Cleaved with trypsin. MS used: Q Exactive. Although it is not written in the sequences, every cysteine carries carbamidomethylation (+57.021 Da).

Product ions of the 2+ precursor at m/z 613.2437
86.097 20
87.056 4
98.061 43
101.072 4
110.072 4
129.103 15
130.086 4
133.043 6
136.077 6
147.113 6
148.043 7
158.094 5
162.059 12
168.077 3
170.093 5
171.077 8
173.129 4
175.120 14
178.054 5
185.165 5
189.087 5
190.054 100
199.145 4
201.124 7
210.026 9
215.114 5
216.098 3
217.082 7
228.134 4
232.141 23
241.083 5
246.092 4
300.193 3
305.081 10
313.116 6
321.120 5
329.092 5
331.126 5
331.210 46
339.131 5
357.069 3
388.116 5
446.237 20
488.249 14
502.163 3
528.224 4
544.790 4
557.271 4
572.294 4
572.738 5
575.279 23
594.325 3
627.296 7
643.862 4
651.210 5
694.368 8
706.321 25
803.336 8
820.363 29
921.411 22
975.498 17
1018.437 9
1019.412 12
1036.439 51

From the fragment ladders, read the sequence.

The precursor at m/z 613.2437 with charge 2+ has a neutral mass of 1224.473 Da.

y series | from C-terminus | start H2O + H+ (19.018):
y1 175.120: +156.102 = R
y2 232.141: +57.021 = G
y3 331.210: +99.069 = V
y4 446.237: +115.027 = D
y5 575.279: +129.042 = E
y6 706.321: +131.042 = M
y7 820.363: +114.042 = N
y8 921.411: +101.048 = T
y9 1036.439: +115.028 = D
Interval from the last y ion to the full peptide (MH+): 189.04 = M(+15.99) with the terminal +42.01

b ladder (N-terminus first), start = proton (1.007):
b1 190.054: +189.047 = M(+15.99) with the terminal +42.01
b2 305.081: +115.027 = D
b 651.210: +346.129 = tentatively C(+57.02) + W, order unknown

So the match is (+42.01)-M(+15.99)DTNMEDVGR, and its mass works out to 1224.475 Da.

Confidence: 0.99
Peaks accounted for: 175.120 is y1 | 232.141 is y2 | 331.210 is y3 | 446.237 is y4 | 575.279 is y5 | 706.321 is y6 | 820.363 is y7 | 921.411 is y8 | 1036.439 is y9 | 190.054 is b1 | 305.081 is b2 | 651.210 is b5 | 158.094 is y1-NH3 | 215.114 is y2-NH3 | 557.271 is y5-H2O | 803.336 is y7-NH3 | 1018.437 is y9-H2O | 1019.412 is y9-NH3 | 241.083 is b2-CH4SO | 388.116 is b3-H2O | 502.163 is b4-H2O | 162.059 is a1 | 189.087 is internal DT-CO | 216.098 is internal TN | 217.082 is internal DT | 246.092 is internal NM | 313.116 is internal DTN-H2O | 331.126 is internal DTN | 87.056 is Imm-N